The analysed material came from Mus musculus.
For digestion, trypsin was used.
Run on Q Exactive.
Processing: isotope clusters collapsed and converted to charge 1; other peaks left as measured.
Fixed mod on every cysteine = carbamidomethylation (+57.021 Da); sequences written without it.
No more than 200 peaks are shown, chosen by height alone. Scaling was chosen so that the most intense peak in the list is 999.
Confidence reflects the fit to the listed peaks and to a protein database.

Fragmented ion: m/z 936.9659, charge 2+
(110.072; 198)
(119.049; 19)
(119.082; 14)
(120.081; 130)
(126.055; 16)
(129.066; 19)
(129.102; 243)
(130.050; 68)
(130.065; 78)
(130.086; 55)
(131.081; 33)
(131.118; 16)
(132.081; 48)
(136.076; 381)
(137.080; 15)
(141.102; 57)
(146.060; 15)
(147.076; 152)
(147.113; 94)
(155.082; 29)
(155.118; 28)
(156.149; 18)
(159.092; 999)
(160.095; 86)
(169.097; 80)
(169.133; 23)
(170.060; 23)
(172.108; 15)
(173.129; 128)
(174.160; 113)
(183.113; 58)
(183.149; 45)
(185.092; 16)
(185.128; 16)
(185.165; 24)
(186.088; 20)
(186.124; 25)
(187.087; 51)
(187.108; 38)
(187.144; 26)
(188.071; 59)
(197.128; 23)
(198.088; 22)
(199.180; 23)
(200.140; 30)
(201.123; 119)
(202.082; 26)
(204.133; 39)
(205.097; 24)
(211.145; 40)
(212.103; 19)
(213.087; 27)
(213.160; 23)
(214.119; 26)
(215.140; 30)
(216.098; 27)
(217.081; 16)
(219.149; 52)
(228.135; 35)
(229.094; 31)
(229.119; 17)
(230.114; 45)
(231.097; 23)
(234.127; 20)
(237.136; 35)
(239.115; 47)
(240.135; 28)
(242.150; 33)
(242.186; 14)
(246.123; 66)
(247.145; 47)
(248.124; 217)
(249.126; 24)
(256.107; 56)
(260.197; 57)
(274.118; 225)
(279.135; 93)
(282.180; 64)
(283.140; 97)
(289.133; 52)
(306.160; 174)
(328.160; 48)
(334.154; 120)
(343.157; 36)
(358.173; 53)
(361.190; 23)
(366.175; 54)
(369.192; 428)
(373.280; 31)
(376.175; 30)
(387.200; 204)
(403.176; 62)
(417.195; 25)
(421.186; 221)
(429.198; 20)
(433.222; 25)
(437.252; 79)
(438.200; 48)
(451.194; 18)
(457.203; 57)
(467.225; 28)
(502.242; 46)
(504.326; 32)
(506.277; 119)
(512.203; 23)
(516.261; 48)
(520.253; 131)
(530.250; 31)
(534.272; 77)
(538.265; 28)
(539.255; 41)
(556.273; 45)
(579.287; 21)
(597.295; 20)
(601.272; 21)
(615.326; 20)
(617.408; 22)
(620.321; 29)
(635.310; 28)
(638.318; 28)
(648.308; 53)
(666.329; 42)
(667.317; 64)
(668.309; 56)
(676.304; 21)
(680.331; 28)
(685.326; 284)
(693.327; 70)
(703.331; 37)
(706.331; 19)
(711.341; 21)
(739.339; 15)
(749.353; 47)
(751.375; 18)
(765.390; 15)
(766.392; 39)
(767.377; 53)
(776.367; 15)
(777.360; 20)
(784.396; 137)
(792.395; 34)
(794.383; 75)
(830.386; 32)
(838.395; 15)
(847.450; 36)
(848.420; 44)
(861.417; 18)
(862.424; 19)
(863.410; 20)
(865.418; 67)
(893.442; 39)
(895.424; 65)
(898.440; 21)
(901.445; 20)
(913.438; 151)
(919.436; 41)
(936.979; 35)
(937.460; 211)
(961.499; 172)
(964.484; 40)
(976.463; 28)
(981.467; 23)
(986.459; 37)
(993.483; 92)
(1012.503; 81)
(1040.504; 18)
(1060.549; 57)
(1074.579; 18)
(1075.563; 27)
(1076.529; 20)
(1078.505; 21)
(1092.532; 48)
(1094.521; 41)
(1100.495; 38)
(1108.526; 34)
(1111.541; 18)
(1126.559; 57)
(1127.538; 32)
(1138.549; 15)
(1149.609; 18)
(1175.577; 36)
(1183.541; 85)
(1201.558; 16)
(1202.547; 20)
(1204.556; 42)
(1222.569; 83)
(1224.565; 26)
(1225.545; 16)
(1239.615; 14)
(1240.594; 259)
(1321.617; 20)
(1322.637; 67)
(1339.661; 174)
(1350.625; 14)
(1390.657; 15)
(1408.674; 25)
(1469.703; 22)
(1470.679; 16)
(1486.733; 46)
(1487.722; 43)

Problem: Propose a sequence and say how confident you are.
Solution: ISWFVNNVEVHTAQTQ
Match probability: 99%

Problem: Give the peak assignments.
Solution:
mz,ion
110.07,imm(H)
120.08,imm(F)
129.07,y1-H2O
130.05,y1-NH3
147.08,y1
159.09,imm(W)
160.10,imm(W) iso1
173.13,a2
183.11,b2-H2O
186.12,int VN-CO
201.12,b2
214.12,int VN
219.15,int FV-CO
229.09,int NN
229.12,int VE
230.11,y2-H2O
231.10,y2-NH3
237.14,int VH
239.12,int HT
246.12,int SW-CO
247.15,int FV
248.12,y2
249.13,y2 iso1
256.11,int SW-H2O
274.12,int SW
306.16,int WF-CO
328.16,int VNN
334.15,int WF
358.17,y3-H2O
361.19,int FVN
366.18,int EVH
369.19,b3-H2O
387.20,b3
403.18,int SWF-H2O
421.19,int SWF
433.22,int WFV
457.20,int NNVE
467.23,int EVHT
506.28,a4
516.26,b4-H2O
520.25,int SWFV
534.27,b4
615.33,b5-H2O
667.32,y6-H2O
685.33,y6
766.39,y7-H2O
784.40,y7
895.42,y8-H2O
913.44,y8
1012.50,y9
1126.56,y10
1240.59,y11
1322.64,y12-NH3
1339.66,y12
1469.70,y13-NH3
1486.73,y13